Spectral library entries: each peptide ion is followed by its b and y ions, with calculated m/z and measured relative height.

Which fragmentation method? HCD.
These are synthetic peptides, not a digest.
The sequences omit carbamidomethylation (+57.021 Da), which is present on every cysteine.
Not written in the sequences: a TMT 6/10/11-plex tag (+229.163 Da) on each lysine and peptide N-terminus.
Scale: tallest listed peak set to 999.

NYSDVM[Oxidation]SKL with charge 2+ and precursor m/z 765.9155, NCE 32
344.213 400 b_1
489.360 200 y_2
507.276 300 b_2
576.392 200 y_3
594.308 100 b_3
700.368 200 b_8^2+
709.335 999 b_4
808.404 200 b_5
822.496 200 y_5

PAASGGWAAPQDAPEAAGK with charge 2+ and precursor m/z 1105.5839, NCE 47
327.223 70 b_1
376.276 240 y_1
398.260 999 b_2
433.297 430 y_2
469.297 559 b_3
504.334 240 y_3
556.329 270 b_4
575.371 220 y_4
613.351 280 b_5
670.372 609 b_6
704.414 30 y_5
801.467 200 y_6
856.451 330 b_7
872.504 80 y_7
927.489 230 b_8
987.531 10 y_8
998.526 60 b_9
1212.642 10 y_10

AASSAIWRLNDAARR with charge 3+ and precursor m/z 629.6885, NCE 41
175.119 999 y_1
237.151 40 y_4^2+
301.207 160 b_1
372.244 80 b_2
459.276 70 b_3
473.294 80 y_4
536.809 70 b_8^2+
546.308 180 b_4
588.321 10 y_5
617.346 440 b_5
650.372 20 b_10^2+
707.886 330 b_11^2+
730.430 280 b_6
743.404 60 b_12^2+
778.923 80 b_13^2+
815.448 30 y_7
856.973 90 b_14^2+
916.509 20 b_7

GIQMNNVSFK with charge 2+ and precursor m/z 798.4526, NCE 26
287.192 350 b_1
376.276 779 y_1
400.276 699 b_2
523.344 440 y_2
528.334 679 b_3
610.376 999 y_3
659.375 400 b_4
709.445 290 y_4
773.418 340 b_5
823.488 300 y_5
887.461 519 b_6
937.530 480 y_6
986.529 699 b_7
1068.571 480 y_7
1073.561 350 b_8
1196.630 559 y_8
1220.630 280 b_9
1309.714 120 y_9

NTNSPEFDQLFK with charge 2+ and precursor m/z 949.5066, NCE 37
344.213 699 b_1
376.276 999 y_1
445.261 390 b_2
523.344 879 y_2
559.304 779 b_3
626.842 20 y_8^2+
636.428 390 y_3
646.336 869 b_4
743.389 20 b_5
764.487 839 y_4
872.431 420 b_6
879.514 250 y_5
1019.500 140 b_7
1026.582 260 y_6
1134.526 739 b_8
1155.625 70 y_7
1252.677 559 y_8
1262.585 310 b_9
1339.710 170 y_9
1375.669 170 b_10
1453.752 90 y_10
1522.738 90 b_11
1554.800 90 y_11

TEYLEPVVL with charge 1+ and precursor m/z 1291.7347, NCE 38
231.170 30 y_2
330.239 10 y_3
331.218 200 b_1
460.260 869 b_2
623.324 999 b_3
736.408 480 b_4
865.450 440 b_5
962.503 120 b_6
1061.572 50 b_7
1160.640 10 b_8